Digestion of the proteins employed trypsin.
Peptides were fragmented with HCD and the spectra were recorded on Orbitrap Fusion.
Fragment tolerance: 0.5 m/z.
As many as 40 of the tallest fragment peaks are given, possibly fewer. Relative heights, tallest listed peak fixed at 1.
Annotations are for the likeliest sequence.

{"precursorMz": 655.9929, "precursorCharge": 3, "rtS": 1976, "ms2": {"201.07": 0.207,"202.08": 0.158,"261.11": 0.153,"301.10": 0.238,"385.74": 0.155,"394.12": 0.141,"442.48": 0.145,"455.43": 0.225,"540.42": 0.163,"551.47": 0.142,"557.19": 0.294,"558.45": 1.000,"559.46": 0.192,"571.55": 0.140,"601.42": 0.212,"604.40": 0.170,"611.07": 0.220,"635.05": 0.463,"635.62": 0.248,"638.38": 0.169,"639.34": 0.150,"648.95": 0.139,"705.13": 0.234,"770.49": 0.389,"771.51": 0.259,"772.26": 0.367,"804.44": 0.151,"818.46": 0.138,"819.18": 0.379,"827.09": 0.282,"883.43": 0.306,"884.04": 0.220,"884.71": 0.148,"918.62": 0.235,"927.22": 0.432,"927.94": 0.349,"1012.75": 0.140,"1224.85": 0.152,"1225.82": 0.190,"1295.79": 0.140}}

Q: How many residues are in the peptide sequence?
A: Number of residues: 17.

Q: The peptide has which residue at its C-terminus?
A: Lysine, K.

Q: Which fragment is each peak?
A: 261.11 is y2 +NK; 558.45 is y5 +PEA; 770.49 is y7 +PD; 385.74 is y7++; 1012.75 is y9 +KN; 1224.85 is y11 +PD; 827.09 is y14++ +QYH; 883.43 is y15++ +I; 927.22 is y16++ +S; 201.07 is b2 +LS; 705.13 is b12++; 638.38 is b11-H2O++; 442.48 is b4 or y8++; 559.46 is y5 isotope

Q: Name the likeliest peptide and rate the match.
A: LSIQYHPDKNPDPEANK (secure, 99%)

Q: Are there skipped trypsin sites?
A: 1, after K9.

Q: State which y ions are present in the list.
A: y2, y5, y7, y9, y11, y14, y15 and y16.

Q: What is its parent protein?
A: DnaJ protein ERDJ2A (ERDJ2A, Q0WT48), residues 122 to 138 (other genes whose proteins hold it: 6).